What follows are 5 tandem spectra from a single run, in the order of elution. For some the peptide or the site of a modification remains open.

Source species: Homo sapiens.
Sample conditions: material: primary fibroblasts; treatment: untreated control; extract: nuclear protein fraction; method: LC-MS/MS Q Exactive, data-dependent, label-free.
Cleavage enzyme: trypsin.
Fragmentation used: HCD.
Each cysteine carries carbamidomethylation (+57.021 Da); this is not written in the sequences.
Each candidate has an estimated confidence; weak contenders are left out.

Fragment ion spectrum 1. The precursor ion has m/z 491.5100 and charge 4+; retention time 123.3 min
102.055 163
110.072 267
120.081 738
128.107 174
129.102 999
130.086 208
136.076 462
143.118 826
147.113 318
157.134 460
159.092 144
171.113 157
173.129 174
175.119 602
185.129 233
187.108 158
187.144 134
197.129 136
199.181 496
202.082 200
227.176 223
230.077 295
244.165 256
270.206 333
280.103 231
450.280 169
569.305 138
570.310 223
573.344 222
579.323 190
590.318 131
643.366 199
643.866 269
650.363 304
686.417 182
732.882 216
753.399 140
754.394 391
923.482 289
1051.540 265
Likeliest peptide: AVNDVN(deam)GLKQCLAEFKR
Probability: 0.90
Other possibilities: AVNDVNGLKQCLAEFKR with an M+1 precursor, probability 0.05
PTMs: deamidation on N6
Elemental formula: C84H139N25O27S
Calculated monoisotopic mass: 1961.9993 Da
Matched intensity: 35%
Bond coverage: 9 of 16
Protein match: Probable rRNA-processing protein EBP2 (EBNA1BP2, Q99848)
Species: Homo sapiens
Measured neutral mass: 1962.011 Da
Matched peaks for the first candidate: {"y1": 175.119, "y3": 450.280, "y4": 579.323, "y5": 650.363, "y7": 923.482, "y8": 1051.540, "y9^2": 590.318, "y12^2": 732.882, "b2": 171.113, "a2": 143.118, "imm. E": 102.055, "imm. F": 120.081}

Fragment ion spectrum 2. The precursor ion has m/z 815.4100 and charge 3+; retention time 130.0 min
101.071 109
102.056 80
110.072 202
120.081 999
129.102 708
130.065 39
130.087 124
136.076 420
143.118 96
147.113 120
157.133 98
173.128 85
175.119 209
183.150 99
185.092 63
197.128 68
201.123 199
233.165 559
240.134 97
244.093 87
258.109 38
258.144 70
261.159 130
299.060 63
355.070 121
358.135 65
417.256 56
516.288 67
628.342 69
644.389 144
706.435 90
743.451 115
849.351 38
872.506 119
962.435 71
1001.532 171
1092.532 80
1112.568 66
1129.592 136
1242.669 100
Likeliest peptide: FIN(deam)DQYEKYLQEEVNINRK
Probability: 0.65
Other possibilities: FINDQ(deam)YEKYLQEEVNINRK, probability 0.35
Protein match: Septin-9 (SEPTIN9, Q9UHD8)
Species: Homo sapiens
Measured neutral mass: 2443.208 Da
Matched peaks for the first candidate: {"y1": 147.113, "y3": 417.256, "y5": 644.389, "y6": 743.451, "y8": 1001.532, "y9": 1129.592, "y10": 1242.669, "y17^2": 1092.532, "b2": 261.159, "y1-H2O": 129.102, "y1-NH3": 130.087, "y9-NH3": 1112.568, "a2": 233.165, "internal-EK-H2O": 240.134, "internal-DQ": 244.093, "internal-QE": 258.109, "internal-EK": 258.144, "imm. Q": 101.071, "imm. E": 102.056, "imm. F": 120.081, "imm. Y": 136.076}

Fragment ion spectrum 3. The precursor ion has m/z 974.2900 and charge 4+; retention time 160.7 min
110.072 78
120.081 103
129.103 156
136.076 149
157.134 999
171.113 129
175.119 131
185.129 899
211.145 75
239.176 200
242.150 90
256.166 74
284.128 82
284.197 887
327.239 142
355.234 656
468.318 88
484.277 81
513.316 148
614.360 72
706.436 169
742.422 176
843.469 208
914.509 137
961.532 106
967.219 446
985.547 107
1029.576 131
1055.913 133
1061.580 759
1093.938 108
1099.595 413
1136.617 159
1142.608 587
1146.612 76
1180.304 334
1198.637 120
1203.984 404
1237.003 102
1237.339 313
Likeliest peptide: AIVAIENPADVSVISSRNTGQRAVLKFAAATGATPIAGR with an M+1 precursor
Probability: 0.70
Other possibilities: AIVAIENPADVSVISSRNTGQ(deam)RAVLKFAAATGATPIAGR, probability 0.10; none of these, probability 0.20
Measured neutral mass: 3893.131 Da (M+1 peak)
Matched peaks for the first candidate: {"y1": 175.119, "y5": 513.316, "y6": 614.360, "y8": 742.422, "y9": 843.469, "y10": 914.509, "y11": 985.547, "y29^3": 967.219, "y32^3": 1061.580, "y33^3": 1099.595, "y34^3": 1142.608, "y35^3": 1180.304, "y36^3": 1203.984, "y37^3": 1237.003, "b2": 185.129, "b3": 284.197, "b4": 355.234, "b5": 468.318, "b33^3": 1093.938, "y11-H2O^2": 484.277, "a2": 157.134, "a4": 327.239, "internal-VA": 171.113, "internal-PI": 211.145, "internal-IAG": 242.150, "imm. F": 120.081, "y37^3 iso1": 1237.339}

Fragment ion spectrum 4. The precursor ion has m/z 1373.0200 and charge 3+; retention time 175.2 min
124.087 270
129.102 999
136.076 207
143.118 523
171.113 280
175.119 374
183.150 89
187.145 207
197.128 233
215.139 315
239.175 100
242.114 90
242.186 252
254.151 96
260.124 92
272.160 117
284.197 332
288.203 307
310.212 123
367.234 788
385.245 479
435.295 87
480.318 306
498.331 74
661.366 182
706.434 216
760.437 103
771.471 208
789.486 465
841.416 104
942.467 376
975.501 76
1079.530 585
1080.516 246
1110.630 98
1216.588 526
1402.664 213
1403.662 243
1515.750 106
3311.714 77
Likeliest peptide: GILTLKYPMEHGIITNWDDM(ox)EKIWHHTFYNELR
Probability: 0.50
Other possibilities: GILTLKYPM(ox)EHGIITNWDDMEKIWHHTFYNELR, probability 0.40
Measured neutral mass: 4116.038 Da
Matched peaks for the first candidate: {"y1": 175.119, "y2": 288.203, "y6": 841.416, "y7": 942.467, "y8": 1079.530, "y9": 1216.588, "y10": 1402.664, "y11": 1515.750, "b2": 171.113, "b3": 284.197, "b4": 385.245, "b5": 498.331, "b7": 789.486, "b4-H2O": 367.234, "b5-H2O": 480.318, "b7-H2O": 771.471, "a2": 143.118, "internal-LT-CO": 187.145, "internal-LT-H2O": 197.128, "internal-LT": 215.139, "internal-LK": 242.186, "imm. Y": 136.076, "y10 iso1": 1403.662}

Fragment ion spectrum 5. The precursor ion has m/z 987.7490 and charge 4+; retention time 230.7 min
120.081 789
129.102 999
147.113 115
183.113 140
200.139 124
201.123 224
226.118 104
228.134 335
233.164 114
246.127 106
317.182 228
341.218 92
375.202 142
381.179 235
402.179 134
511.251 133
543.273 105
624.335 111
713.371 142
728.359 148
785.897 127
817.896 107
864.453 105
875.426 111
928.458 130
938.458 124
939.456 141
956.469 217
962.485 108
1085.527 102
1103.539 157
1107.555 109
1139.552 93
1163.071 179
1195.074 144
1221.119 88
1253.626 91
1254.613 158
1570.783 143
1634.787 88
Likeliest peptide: EVKGDLENAFLNLVQCIQNKPLYFADRLYDSM(ox)K
Probability: 0.60
Other possibilities: none of these, probability 0.40
Measured neutral mass: 3946.967 Da
Matched peaks: {"y1": 147.113, "y3": 381.179, "y7": 928.458, "y13": 1634.787, "y13^2": 817.896, "y18^2": 1139.552, "b9": 956.469, "b10": 1103.539, "y1-H2O": 129.102, "y3-CH4SO": 317.182, "y7-CH4SO": 864.453, "y13-CH4SO": 1570.783, "y13-CH4SO^2": 785.897, "y18-CH4SO^2": 1107.555, "y19-NH3^2": 1195.074, "b5-H2O": 511.251, "b6-H2O": 624.335, "b9-H2O": 938.458, "b10-H2O": 1085.527, "b13-H2O^2": 713.371, "a2": 201.123, "internal-LN-CO": 200.139, "internal-LN": 228.134, "internal-LNL": 341.218, "internal-FLN": 375.202, "internal-QCI": 402.179, "imm. F": 120.081, "b9-H2O iso1": 939.456}